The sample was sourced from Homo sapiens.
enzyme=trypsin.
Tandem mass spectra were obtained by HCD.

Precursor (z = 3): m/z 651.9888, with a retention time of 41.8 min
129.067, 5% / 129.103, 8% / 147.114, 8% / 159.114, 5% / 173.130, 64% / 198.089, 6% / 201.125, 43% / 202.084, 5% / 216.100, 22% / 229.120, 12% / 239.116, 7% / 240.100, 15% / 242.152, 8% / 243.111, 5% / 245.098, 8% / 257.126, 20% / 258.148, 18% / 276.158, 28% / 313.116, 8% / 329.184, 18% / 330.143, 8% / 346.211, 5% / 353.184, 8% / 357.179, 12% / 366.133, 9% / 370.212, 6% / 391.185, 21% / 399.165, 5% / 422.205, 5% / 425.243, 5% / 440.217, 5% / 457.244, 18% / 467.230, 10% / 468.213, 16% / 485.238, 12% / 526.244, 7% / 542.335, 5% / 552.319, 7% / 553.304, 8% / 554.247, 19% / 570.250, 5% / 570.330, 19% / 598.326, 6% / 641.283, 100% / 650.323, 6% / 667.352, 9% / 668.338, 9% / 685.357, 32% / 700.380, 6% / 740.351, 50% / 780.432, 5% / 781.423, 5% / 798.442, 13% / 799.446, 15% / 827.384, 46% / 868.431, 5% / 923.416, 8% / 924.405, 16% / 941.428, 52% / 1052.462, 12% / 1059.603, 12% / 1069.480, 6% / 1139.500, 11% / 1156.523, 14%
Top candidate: SLQQLDISQNSVSYDEK (99%)
Molecular formula: C82H132N22O33
Precursor error: +6.1 ppm
Explained intensity: 83%
From protein: Toll-like receptor 1 (TLR1, Q15399)
Protein's organism: Homo sapiens
Order not fixed by the main ion series: S1-L2
Fragment assignments: y1 at 147.114, y2 at 276.158, y3 at 391.185, y4 at 554.247, y5 at 641.283, y6 at 740.351, y7 at 827.384, y8 at 941.428, y9 at 1069.480, y10 at 1156.523, b2 at 201.125, b3 at 329.184, b4 at 457.244, b5 at 570.330, b6 at 685.357, b7 at 798.442, y1-H2O at 129.103, y2-H2O at 258.148, y8-H2O at 923.416, y8-NH3 at 924.405, y9-NH3 at 1052.462, y9-H2O++ at 526.244, y10-NH3 at 1139.500, y10-NH3++ at 570.250, b4-NH3 at 440.217, b5-H2O at 552.319, b5-NH3 at 553.304, b6-H2O at 667.352, b7-H2O at 780.432, a2 at 173.130, a5 at 542.335, SQ-H2O internal at 198.089, NS internal at 202.084, SQ internal at 216.100, LD internal at 229.120, LQ internal at 242.152, QN internal at 243.111, QQ internal at 257.126, SQN internal at 330.143, QLD internal at 357.179, SYD internal at 366.133, LQQ internal at 370.212, QQLD internal at 485.238